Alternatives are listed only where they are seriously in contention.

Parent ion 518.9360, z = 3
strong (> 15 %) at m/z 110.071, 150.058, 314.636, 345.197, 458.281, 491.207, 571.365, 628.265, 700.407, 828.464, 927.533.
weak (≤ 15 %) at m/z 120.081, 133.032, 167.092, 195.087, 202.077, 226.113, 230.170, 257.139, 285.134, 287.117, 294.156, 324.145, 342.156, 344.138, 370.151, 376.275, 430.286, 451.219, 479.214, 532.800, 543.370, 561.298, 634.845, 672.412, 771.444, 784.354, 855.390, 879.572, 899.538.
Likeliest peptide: (+229.16)-DLLEAGVHFGHM (high, 99%)
Backbone bonds with an ion: 11 of 11; Order not shown by the fragments: none
Assigned peaks:
110.071  Imm-H
458.281  b2
571.365  b3
700.407  b4
828.464  b6
345.197  b1
927.533  b7
314.636  y5^2
628.265  y5
491.207  y4
150.058  y1
287.117  y2
342.156  int. HFG
344.138  y3
771.444  b5
230.170  intact tag
532.800  b8^2
430.286  a2
285.134  int. HF
195.087  int. GH
634.845  b10^2
899.538  a7
543.370  a3
479.214  int. HFGH
784.354  y7
855.390  y8
672.412  a4
294.156  int. GVH
257.139  int. HF-CO
167.092  int. GH-CO
120.081  Imm-F

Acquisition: The sample was taken from Chryseobacterium sp. P567. Conditions of this sample: strain: WX1; material: cells; time: 24 h; medium: doxycycline degradation medium. enzyme=trypsin. Acquisition: HCD on Orbitrap Exploris 480.